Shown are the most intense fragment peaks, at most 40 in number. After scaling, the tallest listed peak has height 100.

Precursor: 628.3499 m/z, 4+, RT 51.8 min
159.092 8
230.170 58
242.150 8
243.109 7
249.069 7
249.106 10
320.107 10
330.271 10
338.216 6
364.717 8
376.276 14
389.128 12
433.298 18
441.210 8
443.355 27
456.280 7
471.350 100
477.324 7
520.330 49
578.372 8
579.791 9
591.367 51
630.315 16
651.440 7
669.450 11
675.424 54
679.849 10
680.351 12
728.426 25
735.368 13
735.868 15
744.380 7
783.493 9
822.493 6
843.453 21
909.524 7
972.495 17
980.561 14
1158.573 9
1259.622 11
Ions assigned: imm W (159.092); cleaved tag (230.170); int QL (242.150); int NQ (243.109); a1 (330.271); y5^2 (364.717); y1 (376.276); y2 (433.298); int PTNQ (441.210); a2 (443.355); b6^2 (456.280); b2 (471.350); y3 (520.330); y8^2 (579.791); y4 (591.367); y9^2 (630.315); b4-H2O (651.440); b4 (669.450); y10^2 (679.849); y10^2 isotope (680.351); y5 (728.426); y11-NH3^2 (735.368); y11-NH3^2 isotope (735.868); b5 (783.493); y6 (843.453); y7 (972.495); y8 (1158.573); y9 (1259.622)
Best candidate: K[TMT6plex]LPTNQLQVTWEDHASGK[TMT6plex]
Est. probability: 0.70
Could also be: [TMT6plex]-KLPTNQLQVTWEDHASGK[TMT6plex] (confidence 0.25)
The doubt is over which residue is modified.
Protein match: Thioredoxin reductase 2, mitochondrial (Txnrd2, Q9JLT4); Protein positions: 286-303; Organism: Mus musculus; Observed mass: 2509.370 Da

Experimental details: In terms of species, the sample is from Mus musculus. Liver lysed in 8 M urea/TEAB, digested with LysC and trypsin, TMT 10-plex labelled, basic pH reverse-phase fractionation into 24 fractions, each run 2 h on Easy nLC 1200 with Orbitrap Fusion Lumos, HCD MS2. Conditions of this sample: run type: fraction series; material: liver; genotype: Hlcs floxed; time: 24 h fasted; tmt mix: eGFP-injected control and iCre-injected Hlcs liver knockout; fraction: 4. Proteolysis was carried out with trypsin. Measured on Orbitrap Fusion Lumos (HCD).